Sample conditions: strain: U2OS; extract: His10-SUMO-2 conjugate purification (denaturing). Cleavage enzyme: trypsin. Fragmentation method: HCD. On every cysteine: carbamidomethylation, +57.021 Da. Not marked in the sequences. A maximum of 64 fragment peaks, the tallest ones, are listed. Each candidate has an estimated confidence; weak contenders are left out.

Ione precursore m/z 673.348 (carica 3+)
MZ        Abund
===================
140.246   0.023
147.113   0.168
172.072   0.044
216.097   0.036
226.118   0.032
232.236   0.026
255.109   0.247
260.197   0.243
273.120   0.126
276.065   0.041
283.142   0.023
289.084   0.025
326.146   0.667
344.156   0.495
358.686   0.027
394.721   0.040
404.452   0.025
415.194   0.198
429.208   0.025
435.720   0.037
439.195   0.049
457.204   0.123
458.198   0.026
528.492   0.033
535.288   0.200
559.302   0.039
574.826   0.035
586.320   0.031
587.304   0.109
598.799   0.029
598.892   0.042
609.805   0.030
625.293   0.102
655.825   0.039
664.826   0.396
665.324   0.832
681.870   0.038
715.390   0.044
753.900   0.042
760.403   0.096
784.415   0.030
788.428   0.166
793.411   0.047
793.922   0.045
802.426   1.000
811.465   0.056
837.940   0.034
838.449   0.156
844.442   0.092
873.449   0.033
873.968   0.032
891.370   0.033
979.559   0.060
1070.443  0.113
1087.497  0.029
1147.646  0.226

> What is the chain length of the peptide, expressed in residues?
23 residues in total.

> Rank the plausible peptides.
[+43.0058]-GATAAPGSGSAPAPAPKPEAAAK
Posterior probability: 0.99

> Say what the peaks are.
802.426 y18++; 326.146 b4-H2O; 344.156 b4; 255.109 b3-H2O; 1147.646 y12; 415.194 b5; 147.113 y1; 273.120 b3; 457.204 PGSGSA internal; 979.559 y10; 811.465 y8; 793.411 y18-H2O++; 172.072 b2; 753.900 y17++; 681.870 y15++; 216.097 GSA internal; 837.940 y19++; 226.118 APG internal; 586.320 y6

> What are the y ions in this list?
y1, y6, y8, y10, y12, y15, y17, y18 and y19.

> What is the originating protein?
Zinc finger protein 316 (ZNF316, A6NFI3), residues 939 to 961.

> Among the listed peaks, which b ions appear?
b2, b3, b4 and b5.

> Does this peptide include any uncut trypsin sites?
Missed cleavages: none.